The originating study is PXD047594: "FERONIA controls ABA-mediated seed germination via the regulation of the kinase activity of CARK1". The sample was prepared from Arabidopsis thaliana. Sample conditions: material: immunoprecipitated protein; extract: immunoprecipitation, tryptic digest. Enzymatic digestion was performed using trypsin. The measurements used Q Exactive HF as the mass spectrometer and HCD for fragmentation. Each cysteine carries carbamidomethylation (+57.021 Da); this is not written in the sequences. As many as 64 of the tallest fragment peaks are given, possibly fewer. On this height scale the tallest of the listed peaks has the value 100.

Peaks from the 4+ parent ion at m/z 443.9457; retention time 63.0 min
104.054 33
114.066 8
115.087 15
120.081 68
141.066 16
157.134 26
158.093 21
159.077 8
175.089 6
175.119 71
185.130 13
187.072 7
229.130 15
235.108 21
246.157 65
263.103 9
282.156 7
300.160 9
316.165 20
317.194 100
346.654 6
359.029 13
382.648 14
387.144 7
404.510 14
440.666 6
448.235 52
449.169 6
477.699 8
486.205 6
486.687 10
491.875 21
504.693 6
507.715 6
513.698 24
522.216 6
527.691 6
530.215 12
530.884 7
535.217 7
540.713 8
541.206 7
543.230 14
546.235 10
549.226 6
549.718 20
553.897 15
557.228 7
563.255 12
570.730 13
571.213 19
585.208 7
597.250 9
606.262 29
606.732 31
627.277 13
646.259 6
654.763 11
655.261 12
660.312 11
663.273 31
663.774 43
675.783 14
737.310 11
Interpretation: unassigned
Measured neutral mass: 1771.754 Da